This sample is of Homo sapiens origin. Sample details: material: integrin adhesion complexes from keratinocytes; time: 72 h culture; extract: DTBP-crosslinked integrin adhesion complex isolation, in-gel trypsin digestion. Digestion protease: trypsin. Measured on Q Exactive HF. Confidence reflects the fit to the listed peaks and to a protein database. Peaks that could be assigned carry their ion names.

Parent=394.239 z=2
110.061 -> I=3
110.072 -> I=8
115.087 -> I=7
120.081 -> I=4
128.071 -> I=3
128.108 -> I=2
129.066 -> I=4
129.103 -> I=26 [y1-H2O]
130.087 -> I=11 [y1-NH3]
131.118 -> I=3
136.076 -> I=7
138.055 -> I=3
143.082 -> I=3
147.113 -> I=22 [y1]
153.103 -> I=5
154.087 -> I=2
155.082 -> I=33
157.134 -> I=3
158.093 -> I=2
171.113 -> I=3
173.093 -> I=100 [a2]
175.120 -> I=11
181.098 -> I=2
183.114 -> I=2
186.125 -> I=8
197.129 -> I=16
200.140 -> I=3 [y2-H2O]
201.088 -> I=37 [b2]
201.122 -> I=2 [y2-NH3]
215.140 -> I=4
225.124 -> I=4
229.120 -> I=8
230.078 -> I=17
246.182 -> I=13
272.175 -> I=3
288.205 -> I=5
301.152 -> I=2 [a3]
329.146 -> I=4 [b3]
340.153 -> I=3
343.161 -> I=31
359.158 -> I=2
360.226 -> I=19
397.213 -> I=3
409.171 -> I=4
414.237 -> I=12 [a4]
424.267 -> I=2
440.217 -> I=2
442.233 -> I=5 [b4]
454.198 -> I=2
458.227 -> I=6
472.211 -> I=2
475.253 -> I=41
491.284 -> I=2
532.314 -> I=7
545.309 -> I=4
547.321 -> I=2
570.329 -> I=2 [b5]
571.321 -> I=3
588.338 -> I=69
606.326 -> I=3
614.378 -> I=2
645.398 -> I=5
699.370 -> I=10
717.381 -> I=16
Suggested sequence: EAQLKAK, 90%
PTMs: none | Elemental formula: C34H62N10O11 | Bonds covered: 5 of 6 | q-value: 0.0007 | Source protein: Kinesin-like protein KIF14 (KIF14, Q15058) | Residues: 945-951 | Observed mass: 786.463 Da